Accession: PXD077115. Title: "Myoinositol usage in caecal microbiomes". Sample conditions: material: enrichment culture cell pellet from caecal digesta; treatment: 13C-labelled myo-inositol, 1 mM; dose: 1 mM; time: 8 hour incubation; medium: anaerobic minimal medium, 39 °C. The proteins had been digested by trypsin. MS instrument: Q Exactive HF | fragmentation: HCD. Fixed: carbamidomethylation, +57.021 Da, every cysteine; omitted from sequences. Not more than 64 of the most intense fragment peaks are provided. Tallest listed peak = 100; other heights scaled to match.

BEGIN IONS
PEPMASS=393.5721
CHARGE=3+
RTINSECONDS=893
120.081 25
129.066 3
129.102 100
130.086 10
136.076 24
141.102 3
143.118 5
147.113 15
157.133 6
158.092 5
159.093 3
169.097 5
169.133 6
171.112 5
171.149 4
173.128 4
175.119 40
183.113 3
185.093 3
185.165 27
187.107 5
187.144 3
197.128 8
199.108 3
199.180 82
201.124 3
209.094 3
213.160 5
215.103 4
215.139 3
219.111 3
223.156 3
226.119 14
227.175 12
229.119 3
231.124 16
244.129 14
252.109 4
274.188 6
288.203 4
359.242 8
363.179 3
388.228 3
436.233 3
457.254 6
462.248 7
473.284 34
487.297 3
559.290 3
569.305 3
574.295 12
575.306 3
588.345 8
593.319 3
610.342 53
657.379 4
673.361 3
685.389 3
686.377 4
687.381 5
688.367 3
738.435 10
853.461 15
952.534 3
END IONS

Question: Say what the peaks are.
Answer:
199.180 a2
610.342 y5
175.119 y1
473.284 y4
853.461 y7
227.175 b2
738.435 y6
359.242 y3
158.092 y1-NH3
288.203 y2
952.534 y8
593.319 y5-NH3
436.233 internal-HNAL

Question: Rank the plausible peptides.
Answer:
1. LIVDKHNALR, secure, 99%

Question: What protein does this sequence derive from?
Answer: Cysteine rich secretory protein 2 (CRISP2, A0A1D5PMF4), residues 55 to 64.

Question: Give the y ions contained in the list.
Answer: y1, y2, y3, y4, y5, y6, y7 and y8.